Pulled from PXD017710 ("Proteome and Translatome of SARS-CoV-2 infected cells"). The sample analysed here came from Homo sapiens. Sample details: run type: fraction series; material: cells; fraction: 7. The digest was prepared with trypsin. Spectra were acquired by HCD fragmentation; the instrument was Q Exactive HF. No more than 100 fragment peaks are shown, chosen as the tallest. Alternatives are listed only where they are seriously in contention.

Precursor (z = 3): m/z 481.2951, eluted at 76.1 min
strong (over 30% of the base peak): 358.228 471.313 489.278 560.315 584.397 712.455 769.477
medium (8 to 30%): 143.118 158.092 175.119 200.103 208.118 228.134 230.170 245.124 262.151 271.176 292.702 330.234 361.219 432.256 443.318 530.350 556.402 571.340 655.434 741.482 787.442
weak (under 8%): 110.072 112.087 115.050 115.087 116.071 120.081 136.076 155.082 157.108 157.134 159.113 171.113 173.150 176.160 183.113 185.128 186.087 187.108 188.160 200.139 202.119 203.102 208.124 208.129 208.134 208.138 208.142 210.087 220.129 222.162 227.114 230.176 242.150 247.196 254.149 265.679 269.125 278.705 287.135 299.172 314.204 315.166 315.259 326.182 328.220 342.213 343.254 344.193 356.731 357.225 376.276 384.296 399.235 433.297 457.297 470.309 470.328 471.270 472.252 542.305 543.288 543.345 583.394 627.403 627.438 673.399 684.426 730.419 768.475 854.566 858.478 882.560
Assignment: [TMT6plex]-QLLAGGIAGAVSR 99%
Molecular formula: C60[13C]4H113N18[15N]O18; Calculated monoisotopic mass: 1440.8616 Da; Matched intensity: 82%; Taxon: Homo sapiens; Stretches of unproven order: none
Assigned peaks:
m/z 112.087: immonium R-NH3
m/z 115.050: int. GG
m/z 143.118: int. GI-CO
m/z 157.108: y(1)-H2O
m/z 157.134: int. LA-CO
m/z 158.092: y(1)-NH3
m/z 159.113: int. VS-CO
m/z 171.113: int. GI
m/z 175.119: y(1)
m/z 185.128: int. LA
m/z 186.087: int. AGG
m/z 187.108: int. VS
m/z 200.103: int. AGA
m/z 208.118: y(4)-NH3++
m/z 228.134: int. GGI
m/z 230.170: tag ion
m/z 242.150: int. LAG
m/z 245.124: y(2)-NH3
m/z 262.151: y(2)
m/z 299.172: int. LAGG
m/z 315.166: int. GAVS
m/z 330.234: a(1)
m/z 344.193: y(3)-NH3
m/z 358.228: b(1)
m/z 361.219: y(3)
m/z 432.256: y(4)
m/z 443.318: a(2)
m/z 471.270: y(5)-H2O
m/z 471.313: b(2)
m/z 472.252: y(5)-NH3
m/z 489.278: y(5)
m/z 542.305: y(6)-H2O
m/z 543.288: y(6)-NH3
m/z 556.402: a(3)
m/z 560.315: y(6)
m/z 584.397: b(3)
m/z 627.438: a(4)
m/z 655.434: b(4)
m/z 673.399: y(7)
m/z 712.455: b(5)
m/z 730.419: y(8)
m/z 741.482: a(6)
m/z 769.477: b(6)
m/z 787.442: y(9)
m/z 854.566: a(7)
m/z 858.478: y(10)
m/z 882.560: b(7)